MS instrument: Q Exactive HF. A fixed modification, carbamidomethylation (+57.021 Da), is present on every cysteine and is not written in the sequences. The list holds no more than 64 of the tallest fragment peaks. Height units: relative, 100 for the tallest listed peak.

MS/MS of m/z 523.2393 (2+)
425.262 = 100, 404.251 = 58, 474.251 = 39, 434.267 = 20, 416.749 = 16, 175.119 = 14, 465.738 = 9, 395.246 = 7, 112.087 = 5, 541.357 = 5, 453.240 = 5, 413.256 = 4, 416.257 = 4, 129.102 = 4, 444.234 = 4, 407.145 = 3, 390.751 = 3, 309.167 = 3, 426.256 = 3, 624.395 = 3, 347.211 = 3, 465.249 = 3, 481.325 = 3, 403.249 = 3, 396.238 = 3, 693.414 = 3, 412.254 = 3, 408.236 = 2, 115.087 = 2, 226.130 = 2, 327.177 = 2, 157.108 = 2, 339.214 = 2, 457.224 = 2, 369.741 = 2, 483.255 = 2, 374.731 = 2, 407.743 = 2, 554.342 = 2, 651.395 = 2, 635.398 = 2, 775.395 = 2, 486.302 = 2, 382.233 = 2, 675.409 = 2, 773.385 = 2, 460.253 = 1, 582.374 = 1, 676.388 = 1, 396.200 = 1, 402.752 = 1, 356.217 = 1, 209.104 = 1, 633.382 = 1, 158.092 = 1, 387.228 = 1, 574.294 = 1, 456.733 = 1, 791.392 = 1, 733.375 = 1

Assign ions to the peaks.
Imm-R-NH3 (112.087), y1-H2O (157.108), y1-NH3 (158.092), y1 (175.119), b2-H3PO4 (226.130), y6-H3PO4 2+ (390.751), b3-H3PO4 (407.145), parent-H3PO4 2+ (474.251), y4 (541.357), y5-H3PO4 (624.395), b6-H3PO4 (773.385)

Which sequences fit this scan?
S[Phospho]RT[Phospho]PLRR
Est. probability: 0.99

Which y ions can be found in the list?
y1 and y4.

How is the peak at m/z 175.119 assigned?
m/z 175.119 is labelled y1, which refers to the last residue (R), charge 1+.